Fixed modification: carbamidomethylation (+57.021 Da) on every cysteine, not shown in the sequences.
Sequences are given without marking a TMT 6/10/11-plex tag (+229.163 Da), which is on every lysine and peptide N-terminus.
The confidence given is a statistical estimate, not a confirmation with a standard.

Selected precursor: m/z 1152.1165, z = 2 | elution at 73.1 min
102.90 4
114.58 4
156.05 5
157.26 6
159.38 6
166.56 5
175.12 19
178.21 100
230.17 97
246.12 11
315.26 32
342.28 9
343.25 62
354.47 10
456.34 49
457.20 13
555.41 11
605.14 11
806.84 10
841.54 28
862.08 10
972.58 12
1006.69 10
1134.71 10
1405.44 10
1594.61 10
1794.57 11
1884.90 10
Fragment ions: y1 (175.12) | b1 (343.25) | b2 (456.34) | b3 (555.41) | b6 (841.54) | b7 (972.58) | a1 (315.26) | cleaved tag (230.17)
Peptide: LLVTGQMPTEEQVSWLSR
Confidence: very likely, 90%
Mods: only the fixed ones; Precursor error: -0.4 ppm; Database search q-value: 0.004; Source protein: Citrate synthase, mitochondrial (Cs, Q9CZU6); Protein positions: 122-139; Protein's organism: Mus musculus; Observed mass: 2302.218 Da; Order not shown by the fragments: T4-Q6, P8-S17

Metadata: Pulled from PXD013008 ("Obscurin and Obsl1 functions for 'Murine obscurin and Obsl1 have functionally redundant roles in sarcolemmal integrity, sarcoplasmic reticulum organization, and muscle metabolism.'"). The sample was obtained from Mus musculus. Protein cleavage by trypsin. Fragmentation by HCD; spectra measured on LTQ Orbitrap Elite.